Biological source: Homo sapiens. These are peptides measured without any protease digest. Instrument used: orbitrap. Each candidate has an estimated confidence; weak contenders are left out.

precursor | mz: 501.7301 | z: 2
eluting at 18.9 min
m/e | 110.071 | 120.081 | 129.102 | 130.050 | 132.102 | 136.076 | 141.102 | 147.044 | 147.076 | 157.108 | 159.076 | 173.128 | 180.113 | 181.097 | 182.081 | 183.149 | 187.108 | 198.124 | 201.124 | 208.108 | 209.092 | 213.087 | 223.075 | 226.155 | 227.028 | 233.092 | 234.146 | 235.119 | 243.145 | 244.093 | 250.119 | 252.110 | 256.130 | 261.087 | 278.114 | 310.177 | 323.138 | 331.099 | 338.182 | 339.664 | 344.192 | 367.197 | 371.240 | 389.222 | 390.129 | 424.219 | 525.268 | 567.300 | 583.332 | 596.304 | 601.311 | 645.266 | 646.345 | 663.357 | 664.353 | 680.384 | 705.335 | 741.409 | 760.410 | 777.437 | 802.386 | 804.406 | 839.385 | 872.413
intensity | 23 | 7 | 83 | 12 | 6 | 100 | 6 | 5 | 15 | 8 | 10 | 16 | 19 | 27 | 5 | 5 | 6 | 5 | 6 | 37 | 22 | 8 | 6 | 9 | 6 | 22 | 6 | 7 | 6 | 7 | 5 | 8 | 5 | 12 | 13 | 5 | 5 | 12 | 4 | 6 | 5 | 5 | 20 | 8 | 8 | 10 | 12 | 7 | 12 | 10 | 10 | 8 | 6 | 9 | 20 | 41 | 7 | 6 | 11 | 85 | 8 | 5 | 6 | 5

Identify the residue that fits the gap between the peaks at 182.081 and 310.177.
The gap equals 128.096 and corresponds to lysine (K), which has a residue mass of 128.095.

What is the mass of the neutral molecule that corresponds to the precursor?
Applying (m/z − 1.00728) × 2 yields 1001.446 Da.

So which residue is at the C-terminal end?
Tyrosine [Y].

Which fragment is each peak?
y1 +Y = 182.081 | y2 +K = 310.177 | y3 +G = 367.197 | y4 +G = 424.219 | y5 +T = 525.268 | y6 +A = 596.304 | y8 +NE = 839.385 | b2 +YN = 278.114 | b2-17 = 261.087 | b3-17 = 390.129 | a2 = 250.119 | int(GGK) = 243.145 | int(TGGK) = 344.192 | Y immonium = 136.076

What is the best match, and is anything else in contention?
YNEATGGKY
Match confidence: firm

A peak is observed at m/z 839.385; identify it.
The ion y8 accounts for m/z 839.385: the last 8 residues (NEATGGKY), charge 1+.

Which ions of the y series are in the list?
y1, y2, y3, y4, y5, y6 and y8.

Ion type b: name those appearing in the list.
b2.